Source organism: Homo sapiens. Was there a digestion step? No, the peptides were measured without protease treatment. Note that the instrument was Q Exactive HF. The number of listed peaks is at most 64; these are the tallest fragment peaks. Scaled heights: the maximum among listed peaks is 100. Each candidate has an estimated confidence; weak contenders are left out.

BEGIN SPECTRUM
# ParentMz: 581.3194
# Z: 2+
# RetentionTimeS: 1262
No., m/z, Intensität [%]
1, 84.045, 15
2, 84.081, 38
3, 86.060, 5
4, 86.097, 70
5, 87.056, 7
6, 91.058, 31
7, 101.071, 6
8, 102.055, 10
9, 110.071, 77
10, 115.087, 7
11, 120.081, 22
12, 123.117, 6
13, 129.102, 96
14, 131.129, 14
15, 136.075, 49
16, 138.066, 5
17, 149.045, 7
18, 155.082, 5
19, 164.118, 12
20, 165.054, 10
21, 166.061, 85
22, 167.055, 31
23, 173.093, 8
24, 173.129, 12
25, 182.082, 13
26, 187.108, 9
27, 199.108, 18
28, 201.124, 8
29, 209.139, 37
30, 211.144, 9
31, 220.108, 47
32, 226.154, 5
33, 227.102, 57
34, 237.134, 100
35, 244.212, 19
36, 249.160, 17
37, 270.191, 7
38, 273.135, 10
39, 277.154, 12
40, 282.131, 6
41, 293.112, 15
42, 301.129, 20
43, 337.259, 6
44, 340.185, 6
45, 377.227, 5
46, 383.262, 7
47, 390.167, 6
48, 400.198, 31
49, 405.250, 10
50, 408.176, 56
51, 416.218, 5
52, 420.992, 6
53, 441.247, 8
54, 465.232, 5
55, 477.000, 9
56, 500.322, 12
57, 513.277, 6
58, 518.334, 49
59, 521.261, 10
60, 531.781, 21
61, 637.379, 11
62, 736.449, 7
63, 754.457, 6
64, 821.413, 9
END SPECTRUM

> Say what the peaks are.
182.082: y1 +Y
408.176: y3 +PE
521.261: y4 +L
531.781: y8^2+
237.134: b2 +VH
400.198: b3 +Y
513.277: b4 +L
754.457: b6 +KL
293.112: y2-H2O
390.167: y3-H2O
736.449: b6-H2O
209.139: a2
340.185: internal LPE
405.250: internal YLK
518.334: internal YLKL
84.045: immonium E-H2O
84.081: immonium K-NH3
86.097: immonium L/I
102.055: immonium E
110.071: immonium H
136.075: immonium Y

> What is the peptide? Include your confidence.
{"VHYLKLPEY": "99%"}

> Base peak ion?
That peak, m/z 237.134, is b2: the first 2 residues (VH), charge 1+.